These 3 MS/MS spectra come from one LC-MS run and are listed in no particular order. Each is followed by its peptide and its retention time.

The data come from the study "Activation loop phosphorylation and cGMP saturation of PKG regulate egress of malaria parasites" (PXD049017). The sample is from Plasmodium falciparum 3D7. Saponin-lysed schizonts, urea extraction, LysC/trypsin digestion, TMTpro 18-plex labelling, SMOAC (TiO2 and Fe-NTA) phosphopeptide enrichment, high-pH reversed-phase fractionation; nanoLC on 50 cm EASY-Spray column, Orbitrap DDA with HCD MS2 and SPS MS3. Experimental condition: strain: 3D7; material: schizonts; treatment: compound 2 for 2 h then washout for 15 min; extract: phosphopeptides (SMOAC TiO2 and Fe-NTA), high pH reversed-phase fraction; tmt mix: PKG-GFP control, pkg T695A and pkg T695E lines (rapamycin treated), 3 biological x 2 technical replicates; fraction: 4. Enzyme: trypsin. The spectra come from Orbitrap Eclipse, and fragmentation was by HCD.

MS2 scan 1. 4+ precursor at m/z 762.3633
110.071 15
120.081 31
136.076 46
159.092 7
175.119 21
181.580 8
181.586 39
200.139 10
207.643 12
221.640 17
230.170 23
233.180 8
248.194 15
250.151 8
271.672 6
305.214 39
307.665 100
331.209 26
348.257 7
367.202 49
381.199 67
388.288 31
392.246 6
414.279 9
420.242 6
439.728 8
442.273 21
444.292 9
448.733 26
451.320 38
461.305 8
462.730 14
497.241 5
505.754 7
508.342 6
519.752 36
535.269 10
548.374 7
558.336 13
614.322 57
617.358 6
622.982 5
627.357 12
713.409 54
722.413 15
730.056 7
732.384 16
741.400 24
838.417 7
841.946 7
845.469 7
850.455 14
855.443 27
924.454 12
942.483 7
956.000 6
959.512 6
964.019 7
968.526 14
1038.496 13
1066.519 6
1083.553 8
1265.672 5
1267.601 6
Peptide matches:
1) [TMTpro]-HGDFYNIK[TMTpro]S[Phospho]DDLNNS[Phospho]NIGVR (0.99)
Identified fragments:
175.12,y1
331.21,y3
444.29,y4
558.34,y5
442.27,b1
221.64,b1++
250.15,b2++
614.32,b3
307.67,b3++
381.20,b4++
924.45,b5
462.73,b5++
1038.50,b6
519.75,b6++
627.36,y6-H3PO4
741.40,y7-H3PO4
855.44,y8-H3PO4
968.53,y9-H3PO4
1083.55,y10-H3PO4
414.28,a1
110.07,H immonium
120.08,F immonium
136.08,Y immonium
305.21,intact tag
tR = 92.5 min

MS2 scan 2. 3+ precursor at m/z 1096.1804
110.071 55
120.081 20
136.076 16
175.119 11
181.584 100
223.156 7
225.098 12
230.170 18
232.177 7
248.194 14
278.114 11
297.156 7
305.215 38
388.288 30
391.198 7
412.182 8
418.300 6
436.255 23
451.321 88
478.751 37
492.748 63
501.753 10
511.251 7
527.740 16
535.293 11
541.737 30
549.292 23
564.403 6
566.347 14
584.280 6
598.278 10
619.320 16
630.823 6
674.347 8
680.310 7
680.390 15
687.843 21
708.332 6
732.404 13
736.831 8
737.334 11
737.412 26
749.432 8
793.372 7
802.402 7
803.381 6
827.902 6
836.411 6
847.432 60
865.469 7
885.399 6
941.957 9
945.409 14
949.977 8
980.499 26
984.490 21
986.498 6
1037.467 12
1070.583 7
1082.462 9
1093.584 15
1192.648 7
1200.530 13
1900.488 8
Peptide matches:
1) [TMTpro]-MNS[Phospho]IDHIYNIDS[Phospho]LNVIDQGNDK[TMTpro] (0.99)
Identified fragments:
451.32,y1
566.35,y2
680.39,y3
737.41,y4
865.47,y5
980.50,y6
1093.58,y7
1192.65,y8
436.26,b1
945.41,b5
1082.46,b6
541.74,b6++
598.28,b7++
736.83,b9++
793.37,b10++
619.32,b3-H3PO4
732.40,b4-H3PO4
847.43,b5-H3PO4
984.49,b6-H3PO4
492.75,b6-H3PO4++
549.29,b7-H3PO4++
630.82,b8-H3PO4++
687.84,b9-H3PO4++
885.40,b12-H3PO4++
278.11,int. YN
391.20,int. IYN
110.07,H immonium
136.08,Y immonium
305.22,intact tag
737.33,b9++ isotope
tR = 130.1 min

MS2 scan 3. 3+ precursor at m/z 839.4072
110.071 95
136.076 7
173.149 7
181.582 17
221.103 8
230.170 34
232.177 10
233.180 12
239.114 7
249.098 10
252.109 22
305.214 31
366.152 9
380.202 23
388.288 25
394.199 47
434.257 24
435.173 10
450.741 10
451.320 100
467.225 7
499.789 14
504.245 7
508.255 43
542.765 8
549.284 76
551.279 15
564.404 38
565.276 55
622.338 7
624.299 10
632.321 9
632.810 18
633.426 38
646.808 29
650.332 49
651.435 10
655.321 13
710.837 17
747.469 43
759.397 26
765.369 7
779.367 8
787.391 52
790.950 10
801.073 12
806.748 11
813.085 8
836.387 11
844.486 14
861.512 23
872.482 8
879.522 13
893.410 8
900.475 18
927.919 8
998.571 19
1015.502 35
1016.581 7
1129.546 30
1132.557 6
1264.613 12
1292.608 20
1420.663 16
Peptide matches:
1) [TMTpro]-EDTHLDNYQHNNS[Phospho]IK[TMTpro] (0.99)
Identified fragments:
451.32,y1
564.40,y2
434.26,b1
549.28,b2
650.33,b3
787.39,b4
394.20,b4++
900.48,b5
450.74,b5++
1015.50,b6
508.26,b6++
1129.55,b7
565.28,b7++
1292.61,b8
646.81,b8++
1420.66,b9
710.84,b9++
779.37,b10++
836.39,b11++
893.41,b12++
633.43,y3-H3PO4
747.47,y4-H3PO4
861.51,y5-H3PO4
998.57,y6-H3PO4
499.79,y6-H3PO4++
632.32,b3-H2O
927.92,b13-H3PO4++
622.34,a3
759.40,a4
872.48,a5
1264.61,a8
806.75,precursor-H3PO4+++
221.10,int. TH-H2O
239.11,int. TH
252.11,int. HN
366.15,int. HNN
467.23,int. DTHL
110.07,H immonium
136.08,Y immonium
305.21,intact tag
tR = 45.5 min